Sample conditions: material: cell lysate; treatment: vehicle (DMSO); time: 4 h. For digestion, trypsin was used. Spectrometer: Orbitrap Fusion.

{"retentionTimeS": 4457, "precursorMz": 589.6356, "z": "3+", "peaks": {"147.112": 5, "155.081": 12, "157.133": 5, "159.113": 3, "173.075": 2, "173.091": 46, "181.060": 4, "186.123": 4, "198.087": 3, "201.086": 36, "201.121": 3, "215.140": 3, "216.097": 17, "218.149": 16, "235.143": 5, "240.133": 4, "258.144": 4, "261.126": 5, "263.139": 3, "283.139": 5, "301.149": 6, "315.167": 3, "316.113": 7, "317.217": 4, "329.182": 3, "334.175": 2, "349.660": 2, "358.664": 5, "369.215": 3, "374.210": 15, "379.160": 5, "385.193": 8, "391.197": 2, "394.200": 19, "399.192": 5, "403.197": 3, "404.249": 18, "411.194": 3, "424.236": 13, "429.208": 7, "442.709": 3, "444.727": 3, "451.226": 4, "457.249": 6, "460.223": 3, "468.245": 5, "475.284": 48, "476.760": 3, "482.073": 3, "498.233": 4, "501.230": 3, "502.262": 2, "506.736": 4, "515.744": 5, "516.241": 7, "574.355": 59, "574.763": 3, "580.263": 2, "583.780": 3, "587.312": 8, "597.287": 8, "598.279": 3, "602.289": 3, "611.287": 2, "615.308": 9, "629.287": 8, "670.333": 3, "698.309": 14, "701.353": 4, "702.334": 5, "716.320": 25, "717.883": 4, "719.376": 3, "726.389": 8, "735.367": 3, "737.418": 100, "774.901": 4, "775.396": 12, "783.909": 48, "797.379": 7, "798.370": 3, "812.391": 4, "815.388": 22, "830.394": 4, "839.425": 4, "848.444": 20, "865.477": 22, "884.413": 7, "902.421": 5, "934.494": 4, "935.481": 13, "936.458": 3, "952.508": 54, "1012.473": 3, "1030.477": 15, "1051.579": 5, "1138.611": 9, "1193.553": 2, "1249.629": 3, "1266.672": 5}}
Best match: AEDGKQSVSQYVASVAK
Chance of being right: 99%
Elemental formula: C75H123N21O28 | Cleavages seen: 14 of 16 | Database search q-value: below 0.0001 | Taxon: Enterocloster hominis
Peaks accounted for:
737.418,y7
574.355,y6
952.508,y9
475.284,y5
783.909,y15(2+)
173.091,a2
201.086,b2
716.320,b7
865.477,y8
815.388,b8
404.249,y4
216.097,internal QS
218.149,y2
1030.477,b10
698.309,b7-H2O
424.236,y8-H2O(2+)
935.481,y9-NH3
775.396,y15-NH3(2+)
1138.611,y11
726.389,y14(2+)
629.287,b6
316.113,b3
884.413,b9-H2O
797.379,b8-H2O
516.241,b10(2+)+i
429.208,internal DGKQ
301.149,internal DGK
468.245,y9-NH3(2+)
515.744,b10(2+)
399.192,b8-H2O(2+)
902.421,b9
1266.672,y12
235.143,internal YV-CO
147.112,y1
358.664,b7(2+)
1051.579,y10
379.160,internal SQY
317.217,y3
934.494,y9-H2O
839.425,y16-H2O(2+)
240.133,internal VAS-H2O
717.883,y14-NH3(2+)
774.901,y15-H2O(2+)
186.123,internal GK
258.144,internal VAS
506.736,b10-H2O(2+)
263.139,internal YV
1249.629,y12-NH3
201.121,y2-NH3
329.182,internal ASVA
476.760,y9(2+)
442.709,b9-H2O(2+)
501.230,b5
198.087,internal QS-H2O
1012.473,b10-H2O
315.167,internal QSV
369.215,y7(2+)
159.113,y3(2+)
798.370,b8-NH3
1193.553,b11
334.175,internal YVA
391.197,internal QYV
349.660,b7-H2O(2+)